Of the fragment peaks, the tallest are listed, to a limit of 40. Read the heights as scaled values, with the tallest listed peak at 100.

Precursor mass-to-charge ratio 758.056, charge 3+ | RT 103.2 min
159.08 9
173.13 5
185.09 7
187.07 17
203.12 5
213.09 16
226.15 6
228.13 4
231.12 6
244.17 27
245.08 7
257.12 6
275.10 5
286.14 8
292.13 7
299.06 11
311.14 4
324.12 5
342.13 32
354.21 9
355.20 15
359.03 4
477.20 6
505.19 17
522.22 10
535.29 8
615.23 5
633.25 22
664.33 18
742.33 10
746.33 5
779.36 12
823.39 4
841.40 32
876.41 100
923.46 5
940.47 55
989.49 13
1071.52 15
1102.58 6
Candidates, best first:
1. DAVQQAEVVMVLLPDEYQPK	high
Modified residues: none
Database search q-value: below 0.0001
Protein match: Ketol-acid reductoisomerase (NADP(+)) (ilvC, A0A0B6AX74)
Protein's organism: Priestia megaterium
Annotation: a2 at 159.08; int(PD-CO) at 185.09; b2 at 187.07; int(VM-CO) at 203.12; int(PD) at 213.09; y2-H2O at 226.15; int(VQ) at 228.13; int(VM) at 231.12; y2 at 244.17; int(DE) at 245.08; int(QQ) at 257.12; b3 at 286.14; int(YQ) at 292.13; int(PDE-H2O) at 324.12; int(PDE) at 342.13; y3-H2O at 354.21; y3-NH3 at 355.20; int(PDEY) at 505.19; y4 at 535.29; int(PDEYQ) at 633.25; y5 at 664.33; b7 at 742.33; y6 at 779.36; b8-H2O at 823.39; b8 at 841.40; y7 at 876.41; b9 at 940.47; y8 at 989.49; b10 at 1071.52; y9 at 1102.58

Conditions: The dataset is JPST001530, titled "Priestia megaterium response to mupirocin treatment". Organism(s): Priestia megaterium NBRC 15308 = ATCC 14581. Sample conditions: strain: NBRC 15308 (ATCC 14581). The digestion used trypsin. The instrument in this experiment was Q Exactive.